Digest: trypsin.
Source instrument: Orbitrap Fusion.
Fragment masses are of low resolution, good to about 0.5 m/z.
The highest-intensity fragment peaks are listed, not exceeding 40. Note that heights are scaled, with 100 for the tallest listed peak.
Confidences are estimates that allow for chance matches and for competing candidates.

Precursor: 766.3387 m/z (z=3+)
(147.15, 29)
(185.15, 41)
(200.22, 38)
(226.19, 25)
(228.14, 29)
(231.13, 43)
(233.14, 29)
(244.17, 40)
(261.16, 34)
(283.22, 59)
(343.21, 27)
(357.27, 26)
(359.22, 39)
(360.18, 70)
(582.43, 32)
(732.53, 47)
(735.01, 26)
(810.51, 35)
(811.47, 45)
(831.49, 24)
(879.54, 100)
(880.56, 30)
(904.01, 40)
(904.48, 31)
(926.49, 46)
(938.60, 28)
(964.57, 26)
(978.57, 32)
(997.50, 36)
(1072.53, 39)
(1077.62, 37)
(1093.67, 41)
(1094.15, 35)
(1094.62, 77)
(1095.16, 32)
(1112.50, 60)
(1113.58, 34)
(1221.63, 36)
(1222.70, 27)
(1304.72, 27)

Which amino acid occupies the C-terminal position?
Lysine, i.e. K.

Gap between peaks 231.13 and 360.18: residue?
The gap equals 129.05 and corresponds to glutamate (E), which has a residue mass of 129.04.

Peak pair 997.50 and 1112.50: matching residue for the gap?
The peaks are 115.00 apart, matching aspartate (D) with residue mass 115.03.

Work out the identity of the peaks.
- y1, 147.15
- y6, 811.47
- y7, 926.49
- y8, 997.50
- y9, 1112.50
- y15²⁺, 904.01
- b2, 231.13
- b3, 360.18
- b9, 1072.53
- y12²⁺ or b13-H2O²⁺, 735.01
- y9 isotope, 1113.58

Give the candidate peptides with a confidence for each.
DDEMPKLDQLDADMQEEFK
Conf.: firm, 99%

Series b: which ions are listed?
b2, b3 and b9.